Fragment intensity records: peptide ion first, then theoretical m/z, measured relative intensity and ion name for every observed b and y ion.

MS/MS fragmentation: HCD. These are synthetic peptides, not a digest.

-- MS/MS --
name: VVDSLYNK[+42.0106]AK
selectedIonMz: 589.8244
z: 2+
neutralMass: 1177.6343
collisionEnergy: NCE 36
mass/charge      Height       label
    147.113          20          y1
    199.144          62          b2
    218.150          15          y2
    314.171          44          b3
    388.255          58          y3
    401.203           9          b4
    502.298          59          y4
    514.287           3          b5
    665.362          87          y5
    778.446          24          y6
    865.478          40          y7
    980.505         100          y8
   1079.573          13          y9

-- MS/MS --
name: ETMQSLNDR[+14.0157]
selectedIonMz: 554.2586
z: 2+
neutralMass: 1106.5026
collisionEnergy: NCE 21
mass/charge      Height       label
    189.135           3          y1
    231.098          12          b2
    304.162           8          y2
    362.138           4          b3
    373.693          13        y6++
    418.204          42          y3
    439.213          45        y7++
    490.197           5          b4
    531.289          37          y4
    618.321         100          y5
    746.379          41          y6
    877.420          21          y7

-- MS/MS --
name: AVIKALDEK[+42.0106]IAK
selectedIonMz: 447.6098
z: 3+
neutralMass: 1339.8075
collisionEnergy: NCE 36
mass/charge      Height       label
    147.113          35          y1
    171.113          46          b2
    218.150          48          y2
    284.197          18          b3
    331.234          32          y3
    412.292           4          b4
    483.329          14          b5
    501.340          38          y4
    529.316          38        y9++
    585.858           4       y10++
    596.413           6          b6
    630.382          33          y5
    711.440           5          b7
    745.409          37          y6
    840.483          18          b8
    858.493          39          y7
    929.530         100          y8
   1057.625          15          y9

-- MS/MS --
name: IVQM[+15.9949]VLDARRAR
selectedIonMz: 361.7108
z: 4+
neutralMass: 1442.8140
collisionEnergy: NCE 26
mass/charge      Height       label
    175.119           4          y1
    210.470          21       y5+++
    213.160          12          b2
    246.156           3          y2
    315.201         100        y5++
    319.530           3       y8+++
    341.218           1          b3
    368.542           9       y9+++
    372.715          12        y6++
    400.229           3      b10+++
    411.228          24      y10+++
    429.257          19        y7++
    444.251          42      y11+++
    478.791          34        y8++
    552.309          42        y9++
    616.338          22       y10++

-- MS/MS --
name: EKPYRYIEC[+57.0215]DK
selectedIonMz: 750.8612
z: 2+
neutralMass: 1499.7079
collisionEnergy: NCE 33
mass/charge      Height       label
    147.113          19          y1
    258.145           3          b2
    262.140          20          y2
    355.198           1          b3
    414.184           1        y6++
    422.170          28          y3
    475.758           2        b7++
    492.234           2        y7++
    518.261           2          b4
    551.213          14          y4
    622.292         100        y9++
    664.297           5          y5
    674.362           4          b5
    677.808          12       b10++
    686.340          34       y10++
    827.360           4          y6
    837.425           4          b6
    950.509           9          b7
    983.461           5          y7
   1079.552          18          b8
   1146.525           6          y8
   1239.583           3          b9
   1243.578          89          y9
   1354.610          17         b10

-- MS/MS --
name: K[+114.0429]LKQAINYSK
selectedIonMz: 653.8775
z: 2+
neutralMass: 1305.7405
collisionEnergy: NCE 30
mass/charge      Height       label
    147.113          32          y1
    234.145          75          y2
    356.229          45          b2
    397.208          45          y3
    455.777          31        b7++
    476.267           5        y8++
    484.324          10          b3
    511.251          46          y4
    537.309          16        b8++
    580.825          10        b9++
    612.383          17          b4
    624.335          13          y5
    683.420          22          b5
    695.372          30          y6
    796.504          53          b6
    823.431          52          y7
    910.547          45          b7
    951.526         100          y8
   1064.610          19          y9
   1073.610          45          b8
   1160.642          23          b9

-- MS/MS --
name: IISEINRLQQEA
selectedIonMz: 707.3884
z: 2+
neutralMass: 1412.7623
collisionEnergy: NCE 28
mass/charge      Height       label
    219.098           3          y2
    227.175          47          b2
    314.207           8          b3
    347.156          16          y3
    443.250          16          b4
    598.343           5       b10++
    662.865          16       b11++
    744.400           5          y6
    826.478          16          b7
    858.443          24          y7
    939.562          16          b8
    971.527          18          y8
   1067.621          32          b9
   1100.569          11          y9
   1187.601         100         y10
   1195.679          11         b10

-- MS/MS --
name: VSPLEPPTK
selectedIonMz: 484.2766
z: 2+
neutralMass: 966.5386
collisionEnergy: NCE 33
mass/charge      Height       label
    147.113          24          y1
    187.108          13          b2
    248.160           3          y2
    345.213          10          y3
    391.226          79        y7++
    434.742           5        y8++
    442.266         100          y4
    571.309          24          y5
    684.393          30          y6
    781.445          29          y7
    868.477           4          y8

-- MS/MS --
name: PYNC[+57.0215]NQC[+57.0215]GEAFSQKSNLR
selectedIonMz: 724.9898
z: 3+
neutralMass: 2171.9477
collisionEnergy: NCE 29
mass/charge      Height       label
    175.119          16          y1
    261.123          32          b2
    375.166          21          b3
    402.246          11          y3
    416.735          21        y7++
    489.278          37          y4
    490.270          26        y8++
    525.788          26        y9++
    535.197           5          b4
    617.373          26          y5
    618.820          21       y11++
    649.240           5          b5
    698.836          26       y12++
    745.432          16          y6
    762.865          11       y13++
    777.298          11          b6
    819.886          26       y14++
    832.464          53          y7
    899.902          32       y15++
    956.923         100       y16++
    979.532          32          y8
   1038.455          42       y17++
   1050.569          26          y9
   1123.393          11          b9
   1194.430          11         b10
   1236.633          16         y11
   1396.664          11         y12

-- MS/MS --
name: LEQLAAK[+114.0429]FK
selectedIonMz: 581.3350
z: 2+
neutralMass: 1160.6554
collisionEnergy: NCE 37
mass/charge      Height       label
    147.113          12          y1
    243.134          40          b2
    294.181          31          y2
    371.193          41          b3
    484.277           3          b4
    536.319          45          y3
    607.356          59          y4
    626.351           5          b6
    678.393         100          y5
    791.477          51          y6
    919.536          20          y7
   1048.579           7          y8

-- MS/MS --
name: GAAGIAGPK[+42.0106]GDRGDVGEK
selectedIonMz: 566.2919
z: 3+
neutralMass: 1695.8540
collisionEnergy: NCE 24
mass/charge      Height       label
    129.066           4          b2
    200.103           4          b3
    257.124           9          b4
    370.208          10          b5
    432.245           4          y4
    441.246           4          b6
    600.304           9       y11++
    628.815          48       y12++
    664.334         100       y13++
    720.876          12       y14++
    749.386          27       y15++
    784.905          12       y16++

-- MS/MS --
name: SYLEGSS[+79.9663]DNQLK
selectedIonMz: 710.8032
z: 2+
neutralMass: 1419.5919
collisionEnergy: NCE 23
mass/charge      Height       label
    147.113          14          y1
    251.103          64          b2
    260.197           9          y2
    364.187          45          b3
    493.229          30          b4
    502.298           6          y4
    529.214          12        y9++
    550.251           5          b5
    585.756         100       y10++
    637.283           5          b6
    667.287           8       y11++
    784.324          11          y6
    871.356          13          y7
    928.377          86          y8
   1057.420          43          y9
   1170.504          29         y10
   1274.494           9         b11

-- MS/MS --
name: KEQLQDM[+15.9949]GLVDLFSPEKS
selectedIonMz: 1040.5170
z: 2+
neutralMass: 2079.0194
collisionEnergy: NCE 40
mass/charge      Height       label
    234.145         100          y2
    258.145          29          b2
    363.187          16          y3
    386.203          26          b3
    460.240          84          y4
    499.287          18          b4
    547.272          39          y5
    627.346          12          b5
    694.341          12          y6
    742.373          20          b6
    807.425           8          y7
    922.452           8          y8
    946.430          12          b8
   1021.520           4          y9
   1059.514           8          b9
   1158.582           4         b10
   1191.626           4         y11
   1273.609           8         b11

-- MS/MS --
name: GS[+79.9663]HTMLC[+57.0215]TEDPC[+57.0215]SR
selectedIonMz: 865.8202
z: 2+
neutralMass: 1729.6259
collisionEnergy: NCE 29
mass/charge      Height       label
    175.119           4          y1
    262.151           4          y2
    519.234         100          y4
    634.261          16          y5
    753.810          11       y12++
    763.304           8          y6
    864.352          19          y7
   1024.382          62          y8
   1137.466          36          y9
   1268.507          31         y10
   1369.554          24         y11